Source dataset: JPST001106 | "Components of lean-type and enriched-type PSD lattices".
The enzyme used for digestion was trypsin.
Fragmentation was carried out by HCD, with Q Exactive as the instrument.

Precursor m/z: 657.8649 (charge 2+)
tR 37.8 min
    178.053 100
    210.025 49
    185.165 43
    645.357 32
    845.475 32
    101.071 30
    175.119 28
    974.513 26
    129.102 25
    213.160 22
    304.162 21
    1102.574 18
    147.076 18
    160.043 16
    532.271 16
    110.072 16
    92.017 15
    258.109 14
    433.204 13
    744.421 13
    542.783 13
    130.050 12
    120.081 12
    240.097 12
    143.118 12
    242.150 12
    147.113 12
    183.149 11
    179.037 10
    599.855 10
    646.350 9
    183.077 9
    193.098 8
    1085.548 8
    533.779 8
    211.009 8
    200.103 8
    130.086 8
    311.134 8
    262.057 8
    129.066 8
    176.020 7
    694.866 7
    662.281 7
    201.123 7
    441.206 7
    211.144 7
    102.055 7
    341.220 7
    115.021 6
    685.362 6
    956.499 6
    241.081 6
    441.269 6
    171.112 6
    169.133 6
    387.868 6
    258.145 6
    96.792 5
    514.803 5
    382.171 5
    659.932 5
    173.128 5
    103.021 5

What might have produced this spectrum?
VLQETVLVEER - 99%

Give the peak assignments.
175.12,y1
304.16,y2
433.20,y3
532.27,y4
645.36,y5
744.42,y6
845.48,y7
974.51,y8
1102.57,y9
213.16,b2
341.22,b3
956.50,y8-18
1085.55,y9-17
542.78,y9-18^2
185.17,a2
441.27,internal VLVE
101.07,imm Q
102.06,imm E

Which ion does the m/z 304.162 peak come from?
The signal at m/z 304.162 corresponds to y2, namely the last 2 residues (ER), charge 1+.

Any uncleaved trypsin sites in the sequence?
Missed sites: 0.

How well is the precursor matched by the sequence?
The deviation from the calculated m/z of 657.8668 is -2.9 ppm.